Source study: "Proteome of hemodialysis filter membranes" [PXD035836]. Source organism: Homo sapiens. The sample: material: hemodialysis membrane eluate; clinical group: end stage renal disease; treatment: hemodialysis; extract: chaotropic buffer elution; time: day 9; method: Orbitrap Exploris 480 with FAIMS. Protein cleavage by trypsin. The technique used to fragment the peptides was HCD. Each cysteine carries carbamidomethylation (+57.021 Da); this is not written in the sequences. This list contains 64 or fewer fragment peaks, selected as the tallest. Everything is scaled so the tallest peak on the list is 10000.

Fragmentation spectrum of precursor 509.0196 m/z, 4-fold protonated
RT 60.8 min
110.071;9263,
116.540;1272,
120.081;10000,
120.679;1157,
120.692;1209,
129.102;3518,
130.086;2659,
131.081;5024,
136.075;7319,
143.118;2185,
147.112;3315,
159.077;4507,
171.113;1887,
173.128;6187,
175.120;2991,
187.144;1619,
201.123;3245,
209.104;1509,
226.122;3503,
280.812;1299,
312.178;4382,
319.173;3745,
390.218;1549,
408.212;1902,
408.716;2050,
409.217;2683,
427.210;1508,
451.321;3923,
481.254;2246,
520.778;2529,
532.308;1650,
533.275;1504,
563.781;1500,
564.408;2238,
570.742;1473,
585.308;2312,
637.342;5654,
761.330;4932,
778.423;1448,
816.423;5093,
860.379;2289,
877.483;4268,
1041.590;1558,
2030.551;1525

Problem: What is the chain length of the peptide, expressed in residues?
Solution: Its length is 16 residues.

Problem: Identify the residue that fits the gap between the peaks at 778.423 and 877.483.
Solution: The interval measures 99.060 and matches valine (V), residue mass 99.068.

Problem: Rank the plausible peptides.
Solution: IHREELVYELNPLDHR (99%)

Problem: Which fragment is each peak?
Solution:
175.120: y1 +R
312.178: y2 +H
427.210: y3 +D
637.342: y5 +PL
319.173: y5^2
778.423: b6
877.483: b7 +V
520.778: b8^2 +Y
585.308: b9^2 +E
390.218: b3-17
110.071: imm H
136.075: imm Y

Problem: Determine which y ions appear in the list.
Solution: y1, y2, y3 and y5.

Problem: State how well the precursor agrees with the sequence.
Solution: Error +0.1 ppm vs. calculated m/z 509.0195.

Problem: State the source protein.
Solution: Complement C4-A (C4A, P0C0L4), residues 939 to 954; number of other genes with the same peptide: 1.